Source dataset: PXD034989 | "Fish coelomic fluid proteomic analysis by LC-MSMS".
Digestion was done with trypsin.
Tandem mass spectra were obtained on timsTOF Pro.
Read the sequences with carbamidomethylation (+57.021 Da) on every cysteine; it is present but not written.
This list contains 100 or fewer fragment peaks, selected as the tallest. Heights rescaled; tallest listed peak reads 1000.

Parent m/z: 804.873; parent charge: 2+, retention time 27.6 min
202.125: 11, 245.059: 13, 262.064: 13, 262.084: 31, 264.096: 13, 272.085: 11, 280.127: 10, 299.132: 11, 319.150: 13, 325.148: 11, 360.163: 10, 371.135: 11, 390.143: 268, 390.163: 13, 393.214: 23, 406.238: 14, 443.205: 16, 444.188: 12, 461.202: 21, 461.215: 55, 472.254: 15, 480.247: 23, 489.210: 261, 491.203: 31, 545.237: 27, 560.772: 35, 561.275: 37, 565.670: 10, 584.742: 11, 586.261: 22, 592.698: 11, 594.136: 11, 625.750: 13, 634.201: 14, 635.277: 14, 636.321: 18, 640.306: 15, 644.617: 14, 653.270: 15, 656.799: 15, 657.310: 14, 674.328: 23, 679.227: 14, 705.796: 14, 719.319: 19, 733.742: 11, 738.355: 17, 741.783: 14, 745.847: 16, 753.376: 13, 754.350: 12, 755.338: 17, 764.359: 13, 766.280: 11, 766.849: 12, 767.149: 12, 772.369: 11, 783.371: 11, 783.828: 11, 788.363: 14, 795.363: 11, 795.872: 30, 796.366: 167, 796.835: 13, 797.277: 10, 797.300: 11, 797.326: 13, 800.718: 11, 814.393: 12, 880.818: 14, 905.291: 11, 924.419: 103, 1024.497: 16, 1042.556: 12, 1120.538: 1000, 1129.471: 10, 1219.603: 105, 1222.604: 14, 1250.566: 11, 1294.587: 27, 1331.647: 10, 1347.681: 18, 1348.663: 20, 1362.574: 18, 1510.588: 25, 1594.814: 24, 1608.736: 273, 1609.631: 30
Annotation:
m/z 1120.538: y10
m/z 1608.736: prec
m/z 390.143: b3
m/z 489.210: b4
m/z 796.366: y7
m/z 1219.603: y11
m/z 924.419: y8
m/z 461.215: a4
m/z 561.275: y10^2+i
m/z 560.772: y10^2
m/z 262.084: b2
m/z 795.872: prec-H2O^2
m/z 674.328: y12^2
m/z 586.261: b5
m/z 636.321: y6
m/z 745.847: y13-NH3^2
m/z 390.163: y7-NH3^2
m/z 754.350: y13^2
m/z 1129.471: b10-H2O
Peptide: TCQVPVQCSSSSIR
Assignment confidence: confident, 99%
Modifications: only the fixed ones
Theoretical neutral mass: 1607.7396 Da
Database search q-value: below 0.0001
Stretches of unproven order: S9-R14